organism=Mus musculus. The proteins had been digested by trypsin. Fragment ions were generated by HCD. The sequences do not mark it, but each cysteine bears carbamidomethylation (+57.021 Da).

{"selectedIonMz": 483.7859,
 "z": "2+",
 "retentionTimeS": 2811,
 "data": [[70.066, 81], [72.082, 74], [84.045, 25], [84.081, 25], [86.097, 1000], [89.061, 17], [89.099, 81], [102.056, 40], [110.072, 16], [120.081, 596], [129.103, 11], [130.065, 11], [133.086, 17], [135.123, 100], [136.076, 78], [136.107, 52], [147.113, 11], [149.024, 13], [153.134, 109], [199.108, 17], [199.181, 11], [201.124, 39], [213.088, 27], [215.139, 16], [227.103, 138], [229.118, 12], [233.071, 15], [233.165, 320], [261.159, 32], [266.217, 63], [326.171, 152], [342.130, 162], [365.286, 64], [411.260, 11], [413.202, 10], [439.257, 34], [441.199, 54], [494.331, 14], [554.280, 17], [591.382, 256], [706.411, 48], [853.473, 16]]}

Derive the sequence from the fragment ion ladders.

The precursor at m/z 483.7859, charge 2+, has a neutral mass of 965.557 Da.

The y ions, taken from the C-terminus, build up from water plus a proton (19.018):
y1 153.134: +134.116 = K(+6.02)
y2 266.217: +113.083 = L/I
y3 365.286: +99.069 = V
y4 494.331: +129.045 = E
y5 591.382: +97.051 = P
y6 706.411: +115.029 = D
y7 853.473: +147.062 = F
Whole peptide (MH+) minus the last y ion: 113.09 = L/I

With a calculated mass of 965.553 Da, LFDPEVLK(+6) is the matched peptide. Caveat: nothing in these steps tells L from I.

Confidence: 99%
Assignments: 153.13 [y1] | 266.22 [y2] | 365.29 [y3] | 494.33 [y4] | 591.38 [y5] | 706.41 [y6] | 853.47 [y7] | 261.16 [b2] | 135.12 [y1-H2O] | 136.11 [y1-NH3] | 233.17 [a2] | 199.11 [int PE-CO] | 201.12 [int EV-CO] | 213.09 [int DP] | 227.10 [int PE] | 229.12 [int EV] | 326.17 [int PEV] | 342.13 [int DPE] | 439.26 [int PEVL] | 441.20 [int DPEV] | 70.07 [Imm-P] | 72.08 [Imm-V] | 84.05 [Imm-E-H2O] | 86.10 [Imm-L/I] | 102.06 [Imm-E] | 120.08 [Imm-F]